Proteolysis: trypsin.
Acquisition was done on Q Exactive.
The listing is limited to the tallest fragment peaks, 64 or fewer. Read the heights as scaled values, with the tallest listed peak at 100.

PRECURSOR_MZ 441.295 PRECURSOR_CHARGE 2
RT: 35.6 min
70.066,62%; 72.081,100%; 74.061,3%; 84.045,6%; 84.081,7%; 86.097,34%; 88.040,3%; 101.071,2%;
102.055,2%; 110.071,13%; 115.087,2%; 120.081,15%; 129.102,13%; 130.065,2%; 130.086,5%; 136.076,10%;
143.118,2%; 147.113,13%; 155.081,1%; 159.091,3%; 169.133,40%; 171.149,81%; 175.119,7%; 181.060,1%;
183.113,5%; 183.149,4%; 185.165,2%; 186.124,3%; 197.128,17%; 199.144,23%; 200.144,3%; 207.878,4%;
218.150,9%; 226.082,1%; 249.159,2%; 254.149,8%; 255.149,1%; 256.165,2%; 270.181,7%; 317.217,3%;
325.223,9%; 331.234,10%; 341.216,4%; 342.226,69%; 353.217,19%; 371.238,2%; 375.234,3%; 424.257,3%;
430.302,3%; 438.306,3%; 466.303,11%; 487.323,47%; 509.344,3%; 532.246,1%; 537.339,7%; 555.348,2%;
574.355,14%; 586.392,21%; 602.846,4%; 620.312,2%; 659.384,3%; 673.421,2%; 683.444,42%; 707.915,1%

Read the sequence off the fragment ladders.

Charge 2+ and m/z 441.295 put the neutral mass of the precursor at 880.575 Da.

y-ion ladder, read starting at the C-terminus, from H2O plus a proton (19.018):
y1 147.113: +128.095 = K
y2 218.150: +71.037 = A
y3 331.234: +113.084 = L/I
y4 430.302: +99.068 = V
y5 487.323: +57.021 = G
y6 586.392: +99.069 = V
y7 683.444: +97.052 = P
Step from the final y ion to the whole peptide (MH+): 198.14 = tentatively V + V

Reading, N- to C-terminus: [198.14 Da]PVGVLAK (unresolved stretches are given as masses). I and L are not distinguished.

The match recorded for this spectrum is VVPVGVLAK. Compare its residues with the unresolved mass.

VV accounts for the 198.14 gap (calc. 198.137).
Calculated mass 880.575 Da; observed 880.575 Da.

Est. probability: 0.99
Fragment ions: imm P = 70.066, imm V = 72.081, imm K-NH3 = 84.081, imm L/I = 86.097, y1-H2O+ = 129.102, y1-NH3+ = 130.086, y1+ = 147.113, internal-VP-CO = 169.133, a2+ = 171.149, internal-VP = 197.128, b2+ = 199.144, y2+ = 218.150, internal-PVG = 254.149, internal-VGV = 256.165, internal-GVL = 270.181, y3+ = 331.234, internal-GVLA = 341.216, y7++ = 342.226, internal-VPVG = 353.217, y4+ = 430.302, internal-PVGVL = 466.303, y5+ = 487.323, internal-PVGVLA = 537.339, y6+ = 586.392, y7+ = 683.444